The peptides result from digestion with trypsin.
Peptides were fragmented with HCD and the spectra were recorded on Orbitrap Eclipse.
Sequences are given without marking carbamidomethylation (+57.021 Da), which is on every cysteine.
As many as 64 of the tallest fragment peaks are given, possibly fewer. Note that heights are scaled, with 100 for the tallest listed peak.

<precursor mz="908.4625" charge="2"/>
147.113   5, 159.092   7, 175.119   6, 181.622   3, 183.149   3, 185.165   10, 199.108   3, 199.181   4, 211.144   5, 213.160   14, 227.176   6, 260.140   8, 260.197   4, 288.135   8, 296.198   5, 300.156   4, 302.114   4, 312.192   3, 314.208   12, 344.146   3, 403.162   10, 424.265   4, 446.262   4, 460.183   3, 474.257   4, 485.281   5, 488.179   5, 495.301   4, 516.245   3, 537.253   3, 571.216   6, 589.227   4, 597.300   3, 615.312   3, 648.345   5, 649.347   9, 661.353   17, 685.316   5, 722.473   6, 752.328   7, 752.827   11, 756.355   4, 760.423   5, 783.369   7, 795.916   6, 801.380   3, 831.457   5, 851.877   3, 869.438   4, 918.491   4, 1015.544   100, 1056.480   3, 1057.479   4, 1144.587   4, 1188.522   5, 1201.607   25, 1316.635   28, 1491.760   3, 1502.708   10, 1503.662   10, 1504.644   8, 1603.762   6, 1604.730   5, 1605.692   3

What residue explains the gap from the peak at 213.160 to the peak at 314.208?
The observed gap, 101.048, agrees with the residue mass of threonine (T), 101.048.

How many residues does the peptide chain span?
The peptide has 17 residues.

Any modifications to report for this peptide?
No, none.

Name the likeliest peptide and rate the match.
VLTWDGEPSAVSQDAIK (prob. 0.99)

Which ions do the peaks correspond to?
147.11 is y1 | 260.20 is y2 | 446.26 is y4 | 661.35 is y6 | 760.42 is y7 | 831.46 is y8 | 918.49 is y9 | 1015.54 is y10 | 1144.59 is y11 | 1201.61 is y12 | 1316.64 is y13 | 1502.71 is y14 | 1603.76 is y15 | 213.16 is b2 | 314.21 is b3 | 615.31 is b5 | 801.38 is b7 | 296.20 is b3-H2O | 597.30 is b5-H2O | 783.37 is b7-H2O | 185.17 is a2 | 260.14 is int. TW-CO | 288.14 is int. TW | 300.16 is int. DAI | 302.11 is int. WD | 403.16 is int. TWD | 460.18 is int. TWDG | 488.18 is int. WDGE | 516.25 is int. LTWD | 159.09 is immonium W

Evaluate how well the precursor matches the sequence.
+3.0 ppm, based on a calculated m/z of 908.4598.